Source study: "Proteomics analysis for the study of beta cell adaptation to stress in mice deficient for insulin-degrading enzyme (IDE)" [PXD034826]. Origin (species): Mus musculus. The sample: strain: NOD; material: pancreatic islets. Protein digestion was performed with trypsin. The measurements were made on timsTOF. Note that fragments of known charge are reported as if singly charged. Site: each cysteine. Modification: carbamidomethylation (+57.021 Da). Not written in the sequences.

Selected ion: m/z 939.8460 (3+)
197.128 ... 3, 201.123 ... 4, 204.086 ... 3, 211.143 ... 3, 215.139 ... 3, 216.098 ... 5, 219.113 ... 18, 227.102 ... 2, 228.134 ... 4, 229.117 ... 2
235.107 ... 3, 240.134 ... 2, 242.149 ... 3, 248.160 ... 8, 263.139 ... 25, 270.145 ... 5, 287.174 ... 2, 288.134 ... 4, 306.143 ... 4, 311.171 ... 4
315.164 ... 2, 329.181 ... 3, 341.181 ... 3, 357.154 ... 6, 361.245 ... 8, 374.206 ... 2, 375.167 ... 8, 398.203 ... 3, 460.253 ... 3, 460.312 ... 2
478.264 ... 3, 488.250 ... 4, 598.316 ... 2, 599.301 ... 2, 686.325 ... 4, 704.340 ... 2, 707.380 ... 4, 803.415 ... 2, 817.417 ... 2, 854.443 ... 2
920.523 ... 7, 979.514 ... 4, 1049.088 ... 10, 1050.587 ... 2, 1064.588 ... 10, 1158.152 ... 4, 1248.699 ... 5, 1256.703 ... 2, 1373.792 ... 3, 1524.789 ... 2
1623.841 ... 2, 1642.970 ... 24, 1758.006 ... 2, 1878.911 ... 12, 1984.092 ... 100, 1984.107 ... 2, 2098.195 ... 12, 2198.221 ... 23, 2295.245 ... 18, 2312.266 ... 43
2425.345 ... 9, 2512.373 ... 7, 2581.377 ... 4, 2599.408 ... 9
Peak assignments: 248.160: y2 +TK, 361.245: y3 +L, 460.312: y4 +V, 707.380: y6 +CS, 854.443: y7 +F, 1064.588: y9 +PL, 1373.792: y12 +PIV, 1642.970: y14 +LR, 1758.006: y15 +D, 1984.092: y17 +PE, 1049.088: y18(2+) +L, 2198.221: y19 +T, 2312.266: y20 +N, 2425.345: y21 +L, 2512.373: y22 +S, 1256.703: y22(2+), 2599.408: y23 +S, 219.113: b2 +AF, 306.143: b3 +S, 2295.245: y20-NH3, 2581.377: y23-H2O, 288.134: b3-H2O, 375.167: b4-H2O, 488.250: b5-H2O, 817.417: b8-NH3, 1524.789: b14-NH3, 197.128: int(VP), 201.123: int(SL), 211.143: int(LP), 215.139: int(TL), 216.098: int(NT), 227.102: int(PE), 228.134: int(LN), 229.117: int(DL), 235.107: int(FS), 311.171: int(LNT-H2O), 315.164: int(SLN), 329.181: int(LNT), 704.340: int(PLFCSV)
Matches: {"AFSSLNTLPEDLRPIVPLFCSVLTK": 0.99}
PTMs: only the fixed ones | Calculated monoisotopic mass: 2816.5146 Da | Error: +0.5 ppm | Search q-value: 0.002 | From protein: Presequence protease, mitochondrial (Pitrm1, Q8K411) | Organism: Mus musculus | Stretches of unproven order: A1-F2, P9-E10, L12-R13, P14-V16, P17-L18, C20-S21, T24-K25